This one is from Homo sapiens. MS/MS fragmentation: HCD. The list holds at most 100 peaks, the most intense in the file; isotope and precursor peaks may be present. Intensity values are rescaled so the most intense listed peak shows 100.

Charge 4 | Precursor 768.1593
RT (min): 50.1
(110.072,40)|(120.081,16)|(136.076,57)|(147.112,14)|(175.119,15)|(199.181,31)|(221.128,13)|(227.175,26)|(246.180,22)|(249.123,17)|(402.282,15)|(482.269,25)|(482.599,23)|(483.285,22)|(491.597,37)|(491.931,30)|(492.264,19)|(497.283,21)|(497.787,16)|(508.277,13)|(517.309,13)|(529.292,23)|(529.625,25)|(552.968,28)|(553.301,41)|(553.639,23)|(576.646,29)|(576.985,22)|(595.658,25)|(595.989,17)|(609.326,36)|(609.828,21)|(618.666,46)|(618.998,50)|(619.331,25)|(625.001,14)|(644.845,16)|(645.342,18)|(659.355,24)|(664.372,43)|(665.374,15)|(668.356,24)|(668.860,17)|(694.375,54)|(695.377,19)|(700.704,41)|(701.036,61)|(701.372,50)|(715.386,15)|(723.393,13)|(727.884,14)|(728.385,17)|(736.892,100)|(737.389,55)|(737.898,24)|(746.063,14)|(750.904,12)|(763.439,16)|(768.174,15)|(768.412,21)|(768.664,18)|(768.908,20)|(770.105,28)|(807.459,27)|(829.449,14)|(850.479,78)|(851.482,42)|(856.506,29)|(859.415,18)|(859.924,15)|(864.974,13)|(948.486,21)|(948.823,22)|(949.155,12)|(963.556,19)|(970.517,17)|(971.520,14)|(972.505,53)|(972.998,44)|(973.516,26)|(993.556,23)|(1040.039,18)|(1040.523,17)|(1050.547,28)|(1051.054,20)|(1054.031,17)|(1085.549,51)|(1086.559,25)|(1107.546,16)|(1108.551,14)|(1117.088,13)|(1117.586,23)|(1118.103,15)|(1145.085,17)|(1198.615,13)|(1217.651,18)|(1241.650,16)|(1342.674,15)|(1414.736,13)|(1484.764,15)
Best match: RILSLSWHPSGTHIAAGSIDYISVFDVK
Certainty: near certain, 99%
Formula: C141H217N37O40
Theoretical neutral mass: 3068.6084 Da
Share of listed intensity explained: 56%
Bond coverage: 16 of 27
Source protein: U3 small nucleolar RNA-associated protein 4 homolog (UTP4, Q969X6)
Residues: 147-174
Species: Homo sapiens
Neutral mass: 3068.608 Da
Residues whose order the peaks leave open: R1-W7, P9-T12, S23-V24, F25-D26
Interpreted peaks: {"736.892": "b13++", "701.036": "b20+++ isotope", "136.076": "imm. Y", "737.389": "b13++ isotope", "694.375": "y6", "1085.549": "y9", "701.372": "b20+++ 2nd isotope", "700.704": "b20+++", "553.301": "b15+++ isotope", "110.072": "imm. H", "491.597": "b13+++", "609.326": "b11-NH3++", "199.181": "IL-CO internal", "491.931": "b13+++ isotope", "856.506": "b7", "576.646": "b16+++", "1050.547": "b20++", "552.968": "b15+++", "807.459": "y7", "227.175": "IL internal", "529.625": "b14+++ isotope", "595.658": "b17+++", "1086.559": "y9 isotope", "659.355": "b12-H2O++", "668.356": "b12++", "553.639": "b15+++ 2nd isotope", "529.292": "b14+++", "993.556": "b8", "576.985": "b16+++ isotope", "246.180": "y2", "609.828": "b11-NH3++ isotope", "497.283": "b8++", "1051.054": "b20++ isotope", "695.377": "y6 isotope", "492.264": "b13+++ 2nd isotope", "1217.651": "b11-NH3", "970.517": "y8", "668.860": "b12++ isotope", "728.385": "b13-NH3++", "595.989": "b17+++ isotope", "120.081": "imm. F", "497.787": "b8++ isotope", "1107.546": "y21++", "1342.674": "y12", "1484.764": "y14", "147.112": "y1", "971.520": "y8 isotope", "727.884": "b13-H2O++", "508.277": "y4", "1198.615": "y10"}